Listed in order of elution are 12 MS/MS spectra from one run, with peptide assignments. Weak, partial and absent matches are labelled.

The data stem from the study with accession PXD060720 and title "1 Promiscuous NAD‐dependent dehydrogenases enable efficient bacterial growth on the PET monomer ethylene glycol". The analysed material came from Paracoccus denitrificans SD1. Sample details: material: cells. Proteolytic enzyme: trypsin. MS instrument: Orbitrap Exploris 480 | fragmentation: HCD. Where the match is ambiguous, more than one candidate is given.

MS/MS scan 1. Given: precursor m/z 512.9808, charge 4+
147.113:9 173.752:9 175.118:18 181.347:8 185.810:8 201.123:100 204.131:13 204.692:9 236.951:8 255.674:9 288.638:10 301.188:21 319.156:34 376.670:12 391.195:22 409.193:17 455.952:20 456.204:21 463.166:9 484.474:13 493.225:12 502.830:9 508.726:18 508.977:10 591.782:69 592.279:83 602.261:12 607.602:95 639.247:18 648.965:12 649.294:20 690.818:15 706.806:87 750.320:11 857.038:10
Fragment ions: 175.118: y1, 201.123: a2, 319.156: b5++, 376.670: b6++, 391.195: y3, 409.193: internal HRN[+0.9840], 455.952: y14++++, 456.204: y14++++ iso1, 508.726: precursor-NH3++++, 508.977: precursor-NH3++++ iso1, 591.782: y9++, 592.279: y9++ iso1, 607.602: y14+++, 649.294: y10++, 706.806: y11++
Interpretation: DLHRN[+0.9840]DDQREQSYSER
Confidence: 90%
Lower-ranked matches: none
Mods: deamidation on N5
Chemical formula: C81H125N29O34
Intensity explained: 74%
Protein: Transcriptional regulator, CarD family (Pden_1825, A1B328)
Residues the ladder does not order: D1-L2, H3-N5, Q8-Y13, S14-E15

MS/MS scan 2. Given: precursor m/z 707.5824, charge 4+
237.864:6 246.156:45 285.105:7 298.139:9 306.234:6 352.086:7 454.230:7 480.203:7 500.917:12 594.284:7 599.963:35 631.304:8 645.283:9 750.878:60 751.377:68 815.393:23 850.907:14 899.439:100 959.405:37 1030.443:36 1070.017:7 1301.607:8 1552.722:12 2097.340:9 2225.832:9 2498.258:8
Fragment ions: 246.156: y2, 298.139: internal EAP, 480.203: b11++, 500.917: y15+++, 599.963: y18+++, 631.304: y12++, 645.283: b7, 750.878: y15++, 751.377: y15++ iso1, 815.393: y16++, 850.907: y17++, 899.439: y18++, 959.405: b11, 1030.443: b12
Interpretation: KSDN[+0.9840]GAAAGGEAPAEPAATTSRTGAPEDAR
Confidence: 80%
Lower-ranked matches: other (confidence 20%)

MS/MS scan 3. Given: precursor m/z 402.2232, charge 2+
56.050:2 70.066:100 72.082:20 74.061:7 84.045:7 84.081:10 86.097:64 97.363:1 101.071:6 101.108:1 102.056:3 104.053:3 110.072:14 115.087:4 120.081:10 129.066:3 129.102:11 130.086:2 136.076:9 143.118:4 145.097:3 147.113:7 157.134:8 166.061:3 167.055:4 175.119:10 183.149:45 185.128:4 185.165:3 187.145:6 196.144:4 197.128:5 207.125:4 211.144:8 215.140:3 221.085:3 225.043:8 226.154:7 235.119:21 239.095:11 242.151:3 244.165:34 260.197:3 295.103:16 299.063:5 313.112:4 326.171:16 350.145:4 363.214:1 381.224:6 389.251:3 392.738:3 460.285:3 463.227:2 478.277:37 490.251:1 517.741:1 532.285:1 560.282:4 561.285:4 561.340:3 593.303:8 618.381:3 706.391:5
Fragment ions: 70.066: imm P, 84.081: imm K-NH3, 86.097: imm L/I, 101.108: imm K, 110.072: imm H, 129.102: y1-H2O, 130.086: y1-NH3, 147.113: y1, 183.149: a2, 207.125: internal PH-CO, 211.144: b2, 226.154: y2-H2O, 235.119: internal PH, 244.165: y2, 326.171: b3, 350.145: internal DPH, 363.214: y3-H2O, 381.224: y3, 463.227: internal IDPH, 478.277: y4, 532.285: a5, 560.282: b5, 593.303: y5, 706.391: y6
Interpretation: PIDPHPK
Confidence: 99%
Lower-ranked matches: none
Mods: none
Chemical formula: C37H58N10O10
Intensity explained: 67%
Protein: DNA topoisomerase 4 subunit B (parE, A1B339)
Residues the ladder does not order: none

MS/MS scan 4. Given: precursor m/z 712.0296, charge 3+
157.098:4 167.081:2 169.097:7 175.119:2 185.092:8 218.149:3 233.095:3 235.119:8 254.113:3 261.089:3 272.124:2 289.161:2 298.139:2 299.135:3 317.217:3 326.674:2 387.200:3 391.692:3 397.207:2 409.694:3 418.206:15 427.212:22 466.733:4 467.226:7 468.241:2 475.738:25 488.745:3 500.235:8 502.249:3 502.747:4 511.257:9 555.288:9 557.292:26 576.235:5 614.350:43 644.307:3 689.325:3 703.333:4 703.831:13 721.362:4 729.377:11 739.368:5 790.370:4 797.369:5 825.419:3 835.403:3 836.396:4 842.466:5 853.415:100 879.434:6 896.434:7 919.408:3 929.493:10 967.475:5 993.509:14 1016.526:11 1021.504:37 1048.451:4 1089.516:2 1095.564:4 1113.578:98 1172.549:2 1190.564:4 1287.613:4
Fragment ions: 157.098: internal PS-CO, 167.081: internal PS-H2O, 169.097: internal PA, 185.092: internal PS, 218.149: y2, 254.113: internal PSS-H2O, 272.124: internal PSS, 298.139: internal PAE, 299.135: internal PSN, 317.217: y3, 326.674: b6++, 387.200: b3, 397.207: internal IDPA, 418.206: b8-H2O++, 427.212: b8++, 466.733: b9-H2O++, 467.226: b4-NH3, 475.738: b9++, 500.235: internal PSSID, 502.249: b10-H2O++, 502.747: b10-NH3++, 511.257: b10++, 555.288: b5, 557.292: y11++, 614.350: y6, 721.362: b7-H2O, 729.377: y7, 739.368: b7, 825.419: a8, 835.403: b8-H2O, 836.396: b8-NH3, 842.466: y8, 853.415: b8, 929.493: y9, 993.509: a10, 1016.526: y10, 1021.504: b10, 1095.564: y11-H2O, 1113.578: y11
Interpretation: TERPAPSNPAPSSIDPAEVAK
Confidence: 99%
Lower-ranked matches: none
Mods: none
Chemical formula: C91H148N26O33
Intensity explained: 84%
Protein: Ubiquinone biosynthesis O-methyltransferase (ubiG, A1B582)
Residues the ladder does not order: T1-R3, P4-A5, P16-E18, A20-K21

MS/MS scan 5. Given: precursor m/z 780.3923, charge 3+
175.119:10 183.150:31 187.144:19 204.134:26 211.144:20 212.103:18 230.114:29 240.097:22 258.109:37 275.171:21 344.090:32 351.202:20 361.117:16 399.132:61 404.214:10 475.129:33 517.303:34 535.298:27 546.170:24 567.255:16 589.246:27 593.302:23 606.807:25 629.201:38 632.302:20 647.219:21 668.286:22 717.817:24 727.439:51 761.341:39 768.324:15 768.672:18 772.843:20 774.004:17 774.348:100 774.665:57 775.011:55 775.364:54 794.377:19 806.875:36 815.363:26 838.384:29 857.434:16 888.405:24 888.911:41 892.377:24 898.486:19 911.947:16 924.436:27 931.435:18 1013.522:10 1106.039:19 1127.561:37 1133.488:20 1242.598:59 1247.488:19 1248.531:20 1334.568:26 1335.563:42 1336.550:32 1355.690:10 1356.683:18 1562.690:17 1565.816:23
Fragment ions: 275.171: y2, 404.214: y3, 517.303: y4, 589.246: b5, 606.807: b11++, 727.439: y6, 774.348: b7, 806.875: b15++, 898.486: y8, 911.947: b17++, 1013.522: y9, 1106.039: y20++, 1127.561: y10, 1242.598: y11, 1355.690: y12, 1565.816: y14
Interpretation: KTDEDGKPILN[+0.9840]NDGNPILEQK
Confidence: 98%
Lower-ranked matches: none
Mods: deamidation on N11
Chemical formula: C99H163N27O38
Intensity explained: 28%
Protein: Aconitase (Pden_4567, A1BAT6)
Residues the ladder does not order: T2-D5, G6-K7, P8-I9, G14-N15, P16-I17, Q20-K21

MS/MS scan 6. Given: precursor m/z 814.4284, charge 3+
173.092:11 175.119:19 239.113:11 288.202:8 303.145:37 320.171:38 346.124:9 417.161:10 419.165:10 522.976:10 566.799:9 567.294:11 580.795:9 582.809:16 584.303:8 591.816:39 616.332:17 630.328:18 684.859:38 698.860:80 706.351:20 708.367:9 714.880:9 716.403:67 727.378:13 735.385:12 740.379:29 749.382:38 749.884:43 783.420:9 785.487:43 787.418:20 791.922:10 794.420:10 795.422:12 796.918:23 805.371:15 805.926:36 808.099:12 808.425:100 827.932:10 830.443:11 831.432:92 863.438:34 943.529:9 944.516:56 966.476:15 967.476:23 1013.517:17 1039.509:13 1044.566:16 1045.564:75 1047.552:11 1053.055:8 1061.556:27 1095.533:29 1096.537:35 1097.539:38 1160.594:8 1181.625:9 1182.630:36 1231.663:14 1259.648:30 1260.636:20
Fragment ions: 175.119: y1, 239.113: internal HT, 303.145: b2-NH3, 320.171: b2, 580.795: b11++, 582.809: y12-H2O++, 591.816: y12++, 630.328: b12++, 698.860: b13++, 714.880: y14++, 716.403: y8, 740.379: b14-H2O++, 749.382: b14++, 749.884: b14++ iso1, 787.418: b8, 796.918: b15-H2O++, 805.926: b15++, 808.425: precursor-H2O+++, 827.932: y16++, 831.432: y9, 863.438: b16++, 944.516: y10, 1013.517: b10, 1045.564: y11, 1061.556: y22++, 1160.594: b11, 1182.630: y12, 1231.663: a12, 1259.648: b12
Interpretation: YRPAGGGKPEFVHTLN[+0.9840]GSGLAVGR
Confidence: 90%
Lower-ranked matches: none
Mods: deamidation on N16
Chemical formula: C108H169N33O32
Intensity explained: 66%
Protein: Serine--tRNA ligase (serS, A1B4S2)
Residues the ladder does not order: Y1-R2, P3-K8, P9-E10, G17-G23

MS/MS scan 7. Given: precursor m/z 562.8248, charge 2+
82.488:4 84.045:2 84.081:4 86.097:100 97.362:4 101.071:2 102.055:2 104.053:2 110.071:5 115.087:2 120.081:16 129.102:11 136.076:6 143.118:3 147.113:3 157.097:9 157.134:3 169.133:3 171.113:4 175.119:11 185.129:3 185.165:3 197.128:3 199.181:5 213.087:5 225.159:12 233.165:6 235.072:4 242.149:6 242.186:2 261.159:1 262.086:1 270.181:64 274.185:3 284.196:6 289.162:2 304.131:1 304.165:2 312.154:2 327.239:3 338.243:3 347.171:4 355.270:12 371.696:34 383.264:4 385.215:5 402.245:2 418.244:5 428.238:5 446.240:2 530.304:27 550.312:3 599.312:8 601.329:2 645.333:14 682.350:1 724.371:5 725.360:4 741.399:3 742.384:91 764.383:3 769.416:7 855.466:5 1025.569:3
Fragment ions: 84.045: imm Q-NH3, 86.097: imm L/I, 101.071: imm Q, 129.102: a2, 143.118: internal GL-CO, 157.097: b2, 171.113: internal GL, 175.119: y1, 213.087: internal PN[+0.9840], 242.149: internal QI, 242.186: a3, 270.181: b3, 284.196: internal GLL, 289.162: y2, 355.270: a4, 371.696: y6++, 383.264: b4, 385.215: y3-NH3, 402.245: y3, 428.238: y7++, 530.304: y4, 645.333: y5, 725.360: y6-NH3, 742.384: y6, 855.466: y7, 1025.569: y9
Interpretation: VGLLPN[+0.9840]QINR
Confidence: 99%
Lower-ranked matches: none
Mods: deamidation on N6
Chemical formula: C49H85N15O15
Intensity explained: 74%
Protein: Oligopeptide/dipeptide ABC transporter, ATPase subunit (Pden_1324, A1B1N5)
Residues the ladder does not order: none

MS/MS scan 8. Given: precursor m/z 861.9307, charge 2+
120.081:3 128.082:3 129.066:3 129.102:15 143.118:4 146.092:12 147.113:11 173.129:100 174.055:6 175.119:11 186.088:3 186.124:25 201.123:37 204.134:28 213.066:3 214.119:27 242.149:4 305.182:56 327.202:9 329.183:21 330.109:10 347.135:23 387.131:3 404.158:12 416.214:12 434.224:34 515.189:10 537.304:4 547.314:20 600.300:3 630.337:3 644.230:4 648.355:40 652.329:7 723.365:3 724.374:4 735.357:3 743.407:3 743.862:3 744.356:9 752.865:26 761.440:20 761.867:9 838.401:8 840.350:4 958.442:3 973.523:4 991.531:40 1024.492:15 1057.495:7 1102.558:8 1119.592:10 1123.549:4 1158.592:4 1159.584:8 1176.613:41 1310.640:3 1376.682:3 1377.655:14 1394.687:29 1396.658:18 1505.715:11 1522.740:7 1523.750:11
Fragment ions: 120.081: imm F, 129.102: y1-H2O, 147.113: y1, 186.124: a2, 214.119: b2, 327.202: b3, 537.304: y5, 600.300: b6, 652.329: y6, 723.365: y7, 838.401: y8, 1024.492: y10, 1396.658: y14
Interpretation: NVISGEVSVDAN[+0.9840]GVFSK
Confidence: 95%
Lower-ranked matches: none
Mods: deamidation on N12
Chemical formula: C74H119N19O28
Intensity explained: 17%
Protein: XcbB/CpsF family capsular polysaccharide biosynthesis protein (Pden_5029, A1BC45)
Residues the ladder does not order: N1-V2, S4-E6, S8-V9, G13-S16

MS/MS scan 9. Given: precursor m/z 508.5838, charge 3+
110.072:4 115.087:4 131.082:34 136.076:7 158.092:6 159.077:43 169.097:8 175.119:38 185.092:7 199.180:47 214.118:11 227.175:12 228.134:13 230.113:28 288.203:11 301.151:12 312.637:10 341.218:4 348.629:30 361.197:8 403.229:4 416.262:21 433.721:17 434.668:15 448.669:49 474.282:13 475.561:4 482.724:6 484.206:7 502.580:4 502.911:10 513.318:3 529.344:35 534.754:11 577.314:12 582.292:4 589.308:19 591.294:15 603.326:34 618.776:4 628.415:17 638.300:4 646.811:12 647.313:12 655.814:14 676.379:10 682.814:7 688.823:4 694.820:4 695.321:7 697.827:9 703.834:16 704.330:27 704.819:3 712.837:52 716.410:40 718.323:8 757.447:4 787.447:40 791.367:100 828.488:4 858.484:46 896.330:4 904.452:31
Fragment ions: 158.092: y1-NH3, 175.119: y1, 214.118: b2, 288.203: y2, 341.218: internal VLQ, 416.262: y3, 475.561: y12+++, 482.724: y8-NH3++, 502.580: precursor-H2O+++, 502.911: precursor-NH3+++, 529.344: y4, 534.754: y9++, 582.292: y10-H2O++, 591.294: y10++, 628.415: y5, 646.811: y11-H2O++, 647.313: y11-H2O++ iso1, 655.814: y11++, 703.834: y12-H2O++, 704.330: y12-NH3++, 712.837: y12++, 757.447: y6, 828.488: y7, 896.330: b8
Interpretation: VNELSDAEVLQIR and a calcium ion in place of two protons (+37.947 Da), position not fixed by the fragments
Confidence: 90%
Lower-ranked matches: none
Protein: Small ribosomal subunit protein uS13 (rpsM, A1B050)

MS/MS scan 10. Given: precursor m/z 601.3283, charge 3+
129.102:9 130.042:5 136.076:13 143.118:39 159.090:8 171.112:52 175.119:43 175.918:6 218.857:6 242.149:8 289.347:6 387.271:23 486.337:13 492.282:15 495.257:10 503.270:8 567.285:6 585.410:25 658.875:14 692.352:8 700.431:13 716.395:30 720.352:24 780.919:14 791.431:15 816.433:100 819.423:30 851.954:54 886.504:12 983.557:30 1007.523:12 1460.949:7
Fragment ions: 143.118: a2, 171.112: b2, 175.119: y1, 242.149: b3, 387.271: y3, 486.337: y4, 492.282: y9++, 585.410: y5, 700.431: y6, 716.395: y13++, 720.352: b7, 780.919: y14++, 791.431: a8, 816.433: y15++, 819.423: b8, 851.954: y16++, 886.504: y8, 983.557: y9
Interpretation: VAAEDVLVPGEDVVIVR + a sodium ion in place of a proton (+21.982 Da) (site open)
Confidence: 90%
Lower-ranked matches: none
Protein: DNA-directed RNA polymerase subunit beta' (rpoC, A1B017)

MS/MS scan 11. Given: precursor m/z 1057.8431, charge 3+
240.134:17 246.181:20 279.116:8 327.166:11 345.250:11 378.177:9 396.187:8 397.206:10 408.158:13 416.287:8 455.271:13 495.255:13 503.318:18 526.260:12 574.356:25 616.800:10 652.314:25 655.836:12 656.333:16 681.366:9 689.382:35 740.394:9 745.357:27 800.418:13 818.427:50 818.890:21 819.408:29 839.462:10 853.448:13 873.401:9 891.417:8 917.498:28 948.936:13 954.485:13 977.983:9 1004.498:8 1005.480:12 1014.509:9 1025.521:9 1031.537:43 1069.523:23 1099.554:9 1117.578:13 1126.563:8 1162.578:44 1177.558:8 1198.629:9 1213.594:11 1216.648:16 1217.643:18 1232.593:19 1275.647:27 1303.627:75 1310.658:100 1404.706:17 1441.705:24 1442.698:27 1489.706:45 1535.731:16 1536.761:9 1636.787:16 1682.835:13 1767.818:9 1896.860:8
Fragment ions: 246.181: y2, 279.116: internal FM, 345.250: y3, 408.158: internal FME, 416.287: y4, 455.271: b4, 503.318: y5, 526.260: b10-H2O++, 574.356: y6, 616.800: b11++, 652.314: b12++, 681.366: b6, 689.382: y7, 745.357: b13++, 800.418: y8-H2O, 818.427: y8, 818.890: b14++, 853.448: b8, 917.498: y9, 948.936: b16++, 1005.480: b17++, 1014.509: y10-NH3, 1031.537: y10, 1069.523: b10, 1162.578: y11, 1177.558: b20++, 1232.593: b11, 1303.627: b12, 1404.706: y13, 1489.706: b13, 1535.731: y14, 1636.787: b14, 1767.818: b15, 1896.860: b16
Interpretation: RLANPETASEYAWFMELMNVEN[+0.9840]ASAVVK
Confidence: 99%
Lower-ranked matches: none
Mods: deamidation on N22
Chemical formula: C140H215N35O45S2
Intensity explained: 60%
Residues the ladder does not order: R1-N4, P5-E6, T7-A8, S9-E10, V27-K28

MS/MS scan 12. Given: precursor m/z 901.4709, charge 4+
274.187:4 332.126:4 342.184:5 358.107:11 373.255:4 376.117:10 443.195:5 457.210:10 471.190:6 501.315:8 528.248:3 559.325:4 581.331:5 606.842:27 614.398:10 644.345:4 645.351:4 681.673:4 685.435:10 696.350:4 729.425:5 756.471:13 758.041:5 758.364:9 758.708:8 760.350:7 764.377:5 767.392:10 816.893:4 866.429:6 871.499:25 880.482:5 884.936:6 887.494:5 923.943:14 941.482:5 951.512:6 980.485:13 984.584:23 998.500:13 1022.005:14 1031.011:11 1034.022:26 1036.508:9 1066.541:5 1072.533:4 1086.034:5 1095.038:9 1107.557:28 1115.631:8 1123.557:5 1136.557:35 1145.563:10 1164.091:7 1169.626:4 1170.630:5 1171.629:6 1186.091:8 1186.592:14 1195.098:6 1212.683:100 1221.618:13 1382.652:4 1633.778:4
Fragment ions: 274.187: y2, 332.126: b3, 342.184: internal PML, 373.255: y3, 457.210: internal PMLD, 501.315: y4, 528.248: internal PMLDA, 606.842: y11++, 614.398: y5, 685.435: y6, 756.471: y7, 760.350: b13++, 816.893: b14++, 866.429: b15++, 871.499: y8, 887.494: y24+++, 923.943: b16++, 980.485: b17++, 984.584: y9, 1022.005: b18-H2O++, 1031.011: b18++, 1086.034: b19-H2O++, 1095.038: b19++, 1115.631: y10, 1136.557: b20-H2O++, 1145.563: b20++, 1186.091: b21-H2O++, 1186.592: b21-NH3++, 1195.098: b21++, 1212.683: y11, 1382.652: b12
Interpretation: MAEFIYGERN[+0.9840]GIHIVDLTQTVPMLDAALQVVR picked at isotope +2
Confidence: 90%
Lower-ranked matches: none
Mods: deamidation on N10
Chemical formula: C160H258N42O48S2
Intensity explained: 63%
Protein: Small ribosomal subunit protein uS2 (rpsB, A1B8E9)
Residues the ladder does not order: M1-E3, F4-E8, R9-I12, V31-R32